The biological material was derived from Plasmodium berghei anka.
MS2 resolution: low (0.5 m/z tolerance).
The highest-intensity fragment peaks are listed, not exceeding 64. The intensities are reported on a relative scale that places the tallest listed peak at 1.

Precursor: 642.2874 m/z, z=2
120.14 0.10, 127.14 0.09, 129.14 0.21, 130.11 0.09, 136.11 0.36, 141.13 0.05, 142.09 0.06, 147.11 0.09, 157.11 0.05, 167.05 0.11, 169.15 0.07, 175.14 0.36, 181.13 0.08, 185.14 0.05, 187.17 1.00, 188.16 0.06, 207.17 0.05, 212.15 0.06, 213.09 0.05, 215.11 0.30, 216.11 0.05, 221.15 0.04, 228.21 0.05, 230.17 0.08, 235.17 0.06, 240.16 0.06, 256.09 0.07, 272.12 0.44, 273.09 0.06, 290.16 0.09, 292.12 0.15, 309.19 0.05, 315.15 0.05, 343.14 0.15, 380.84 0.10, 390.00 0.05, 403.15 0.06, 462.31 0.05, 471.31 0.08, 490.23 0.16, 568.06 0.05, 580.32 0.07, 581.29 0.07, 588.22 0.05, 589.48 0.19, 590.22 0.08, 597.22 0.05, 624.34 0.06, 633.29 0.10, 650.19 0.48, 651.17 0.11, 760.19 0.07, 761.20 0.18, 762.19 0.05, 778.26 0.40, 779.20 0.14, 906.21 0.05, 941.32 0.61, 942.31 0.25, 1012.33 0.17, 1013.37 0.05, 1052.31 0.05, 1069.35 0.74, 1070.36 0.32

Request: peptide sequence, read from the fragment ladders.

The neutral mass calculated from the precursor m/z 642.2874 and charge 2+ is 1282.560 Da.

The y series goes from the C-terminus, and its starting value is water plus a proton (19.018):
y1 175.14: +156.12 = R
y2 290.16: +115.02 = D
y3 403.15: +112.99 = L/I
y4 490.23: +87.08 = S
y5 650.19: +159.96 = C(+57.02)
y6 778.26: +128.07 = K/Q
y7 941.32: +163.06 = Y
y8 1012.33: +71.01 = A
y9 1069.35: +57.02 = G
Spacing between the final y ion and MH+: 214.22 = maybe D + V, or L/I + T; order not shown

b series (read from the N-terminus; start 1.007, a proton):
b2 215.11: +214.10 = maybe D + V, or L/I + T; order not shown
b3 272.12: +57.01 = G
b4 343.14: +71.02 = A

Together the steps give {214.10}GAY(K/Q)C[Carbamidomethyl]SLDR, with each open stretch written as its mass. Read L as L or I.

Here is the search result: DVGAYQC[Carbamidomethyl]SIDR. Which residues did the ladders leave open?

214.10: DV, 214.095 by calculation
The peptide's calculated mass is 1282.561 Da.

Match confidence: high, 99%
Labelled peaks:
- imm(Y), 136.11
- y1-H2O, 157.11
- y1, 175.14
- a2, 187.17
- b2, 215.11
- b3, 272.12
- y2, 290.16
- a4, 315.15
- b4, 343.14
- y6-H2O^2+, 380.84
- y3, 403.15
- y7^2+, 471.31
- y4, 490.23
- y5, 650.19
- y5 iso1, 651.17
- y6-H2O, 760.19
- y6-NH3, 761.20
- y6-NH3 iso1, 762.19
- y6, 778.26
- y6 iso1, 779.20
- y7, 941.32
- y7 iso1, 942.31
- y8, 1012.33
- y8 iso1, 1013.37
- y9-NH3, 1052.31
- y9, 1069.35
- y9 iso1, 1070.36